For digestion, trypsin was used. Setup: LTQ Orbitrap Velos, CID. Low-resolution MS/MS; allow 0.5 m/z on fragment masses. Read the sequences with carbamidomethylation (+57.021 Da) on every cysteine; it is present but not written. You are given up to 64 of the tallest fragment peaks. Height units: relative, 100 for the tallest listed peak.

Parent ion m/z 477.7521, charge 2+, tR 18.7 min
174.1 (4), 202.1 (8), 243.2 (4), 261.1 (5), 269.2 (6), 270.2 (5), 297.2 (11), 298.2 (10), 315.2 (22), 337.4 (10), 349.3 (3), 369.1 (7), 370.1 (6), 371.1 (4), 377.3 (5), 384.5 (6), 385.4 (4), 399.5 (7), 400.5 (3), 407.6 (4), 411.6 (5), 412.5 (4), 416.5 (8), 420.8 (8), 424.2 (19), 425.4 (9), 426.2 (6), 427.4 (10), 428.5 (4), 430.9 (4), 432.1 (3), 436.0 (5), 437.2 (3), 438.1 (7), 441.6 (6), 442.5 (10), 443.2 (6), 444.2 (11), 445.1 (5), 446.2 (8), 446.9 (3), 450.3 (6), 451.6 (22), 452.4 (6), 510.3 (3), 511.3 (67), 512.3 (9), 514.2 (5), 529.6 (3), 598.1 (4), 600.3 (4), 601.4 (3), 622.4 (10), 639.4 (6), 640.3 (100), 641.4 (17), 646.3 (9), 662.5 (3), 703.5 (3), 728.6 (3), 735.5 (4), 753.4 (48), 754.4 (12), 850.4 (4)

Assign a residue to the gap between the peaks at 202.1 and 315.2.
The distance between the peaks is 113.1, which fits the residue mass of leucine or isoleucine (L/I), 113.1.

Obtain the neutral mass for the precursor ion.
In daltons, 953.490, from (m/z − 1.00728) × 2.

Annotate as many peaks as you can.
| m/z | ion |
|---|---|
| 337.4 | y3 +GVR[Label:13C(6)] |
| 424.2 | y4 +S |
| 511.3 | y5 +S |
| 640.3 | y6 +E |
| 753.4 | y7 +L |
| 420.8 | y8^2+ +S |
| 202.1 | b2 +NS |
| 315.2 | b3 +L |
| 444.2 | b4 +E |
| 297.2 | b3-H2O |
| 514.2 | b5-NH3 |
| 600.3 | b6-H2O |
| 174.1 | a2 |
| 512.3 | y5 iso1 |
| 641.4 | y6 iso1 |
| 754.4 | y7 iso1 |

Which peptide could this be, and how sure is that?
1. NSLESSGVR[Label:13C(6)]: 0.99

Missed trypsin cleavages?
No missed cleavages.

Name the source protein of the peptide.
Proteasome adapter and scaffold protein ECM29 (ECPAS, Q5VYK3), residues 1665 to 1673.